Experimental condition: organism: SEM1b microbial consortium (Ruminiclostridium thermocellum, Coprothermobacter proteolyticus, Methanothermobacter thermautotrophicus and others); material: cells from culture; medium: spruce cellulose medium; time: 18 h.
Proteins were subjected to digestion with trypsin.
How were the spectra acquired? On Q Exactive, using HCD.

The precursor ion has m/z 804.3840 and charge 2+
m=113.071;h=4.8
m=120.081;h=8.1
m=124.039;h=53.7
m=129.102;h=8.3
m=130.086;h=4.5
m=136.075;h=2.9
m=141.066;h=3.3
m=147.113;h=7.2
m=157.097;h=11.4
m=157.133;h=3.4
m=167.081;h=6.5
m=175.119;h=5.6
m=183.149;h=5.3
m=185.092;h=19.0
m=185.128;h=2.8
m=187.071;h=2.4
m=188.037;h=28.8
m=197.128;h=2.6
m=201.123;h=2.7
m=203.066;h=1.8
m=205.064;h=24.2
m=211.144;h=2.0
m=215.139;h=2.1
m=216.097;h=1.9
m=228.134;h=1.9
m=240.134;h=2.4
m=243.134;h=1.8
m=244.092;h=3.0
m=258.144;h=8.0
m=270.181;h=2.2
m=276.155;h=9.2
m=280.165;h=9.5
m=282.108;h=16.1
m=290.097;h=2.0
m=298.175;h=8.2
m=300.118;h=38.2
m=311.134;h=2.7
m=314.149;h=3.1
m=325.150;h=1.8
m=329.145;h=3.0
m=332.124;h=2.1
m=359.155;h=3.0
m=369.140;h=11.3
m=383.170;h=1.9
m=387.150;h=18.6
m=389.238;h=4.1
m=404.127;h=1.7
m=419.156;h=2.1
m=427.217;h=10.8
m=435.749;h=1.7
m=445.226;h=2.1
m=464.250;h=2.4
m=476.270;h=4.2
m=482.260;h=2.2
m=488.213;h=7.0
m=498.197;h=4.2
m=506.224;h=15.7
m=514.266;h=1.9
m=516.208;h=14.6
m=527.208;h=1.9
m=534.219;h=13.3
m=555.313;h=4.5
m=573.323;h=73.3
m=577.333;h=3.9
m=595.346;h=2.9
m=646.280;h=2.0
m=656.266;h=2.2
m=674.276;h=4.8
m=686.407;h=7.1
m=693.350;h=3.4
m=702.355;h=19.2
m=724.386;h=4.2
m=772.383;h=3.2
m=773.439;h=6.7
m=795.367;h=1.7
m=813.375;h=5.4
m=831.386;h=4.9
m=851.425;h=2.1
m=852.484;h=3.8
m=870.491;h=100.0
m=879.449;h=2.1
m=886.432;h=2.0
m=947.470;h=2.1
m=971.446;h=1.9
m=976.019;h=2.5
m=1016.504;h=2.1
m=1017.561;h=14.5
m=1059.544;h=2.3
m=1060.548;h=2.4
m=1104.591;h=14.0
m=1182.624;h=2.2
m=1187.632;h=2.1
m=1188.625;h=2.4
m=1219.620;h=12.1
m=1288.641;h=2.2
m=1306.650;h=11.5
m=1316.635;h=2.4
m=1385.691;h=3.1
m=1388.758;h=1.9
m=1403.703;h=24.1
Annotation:
  120.081 immonium F
  129.102 y1-H2O
  130.086 y1-NH3
  141.066 b2-CH4SO
  147.113 y1
  157.097 int(PS-CO)
  167.081 int(PS-H2O)
  183.149 int(LP-CO)
  185.092 int(PS)
  201.123 int(SL)
  203.066 int(SD)
  205.064 b2
  211.144 int(LP)
  215.139 int(IE-CO)
  243.134 int(IE)
  258.144 y2-H2O
  276.155 y2
  280.165 int(PSL-H2O)
  282.108 int(PSD-H2O)
  290.097 int(SDS)
  298.175 int(PSL)
  300.118 int(PSD)
  325.150 b4-CH4SO
  332.124 int(M[Oxidation]PS)
  387.150 int(PSDS)
  389.238 y3
  427.217 int(PSIE)
  435.749 y8^2
  476.270 y4
  482.260 int(PSLPS)
  527.208 b6-CH4SO
  534.219 int(PSDSF)
  555.313 y5-H2O
  573.323 y5
  595.346 int(PSLPSI)
  674.276 b7-CH4SO
  686.407 y6
  693.350 y13-H2O^2
  702.355 y13^2
  772.383 prec-CH4SO^2
  773.439 y7
  852.484 y8-H2O
  870.491 y8
  971.446 b10-CH4SO
  1017.561 y9
  1104.591 y10
  1219.620 y11
  1288.641 y12-H2O
  1306.650 y12
  1385.691 y13-H2O
  1403.703 y13
Shortlist:
1) GM[Oxidation]PSDSFPSLPSIEK | almost certain, 99%
PTMs: oxidation on M2
Formula: C70H110N16O25S
Error: -0.9 ppm
Intensity explained: 70%
Backbone bonds with an ion: 13 of 14
Protein: Beta sliding clamp (Cthe_2372, A3DHZ5)
Position in protein: 108-122
Precursor neutral mass: 1606.753 Da
Stretches of unproven order: G1-M2